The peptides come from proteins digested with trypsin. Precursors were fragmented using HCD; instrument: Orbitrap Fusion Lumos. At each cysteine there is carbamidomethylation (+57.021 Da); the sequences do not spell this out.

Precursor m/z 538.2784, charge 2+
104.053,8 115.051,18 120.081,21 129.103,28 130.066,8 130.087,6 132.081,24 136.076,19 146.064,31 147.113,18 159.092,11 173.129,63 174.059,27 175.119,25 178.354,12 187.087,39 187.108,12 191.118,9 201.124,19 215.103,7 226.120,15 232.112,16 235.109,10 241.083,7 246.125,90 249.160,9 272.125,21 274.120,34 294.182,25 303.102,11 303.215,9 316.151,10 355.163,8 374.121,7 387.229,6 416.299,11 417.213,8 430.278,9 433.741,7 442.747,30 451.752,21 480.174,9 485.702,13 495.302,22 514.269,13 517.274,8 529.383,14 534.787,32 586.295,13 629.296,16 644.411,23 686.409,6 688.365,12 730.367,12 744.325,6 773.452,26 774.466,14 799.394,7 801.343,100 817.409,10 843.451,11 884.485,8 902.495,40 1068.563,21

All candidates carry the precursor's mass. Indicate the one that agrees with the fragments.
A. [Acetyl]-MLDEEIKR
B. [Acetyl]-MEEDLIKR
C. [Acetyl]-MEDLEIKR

Choice B ([Acetyl]-MEEDLIKR).

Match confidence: secure, 99%
Fragment annotation:
- y1 +R, 175.119
- y2 +K, 303.215
- y3 +I, 416.299
- y4 +L, 529.383
- y5 +D, 644.411
- y6 +E, 773.452
- y6^2+, 387.229
- y7 +E, 902.495
- y7^2+, 451.752
- b1 +[Acetyl]-M, 174.059
- b2 +E, 303.102
- y7-H2O, 884.485
- y7-H2O^2+, 442.747
- a1, 146.064
- internal-EED, 374.121
- immonium M, 104.053
Probably mixed in: SWGDDGYFK (2+), giving y1 147.113, b2 274.120, y2 294.182, y4 514.269, y5 629.296, y6 744.325, y7 801.343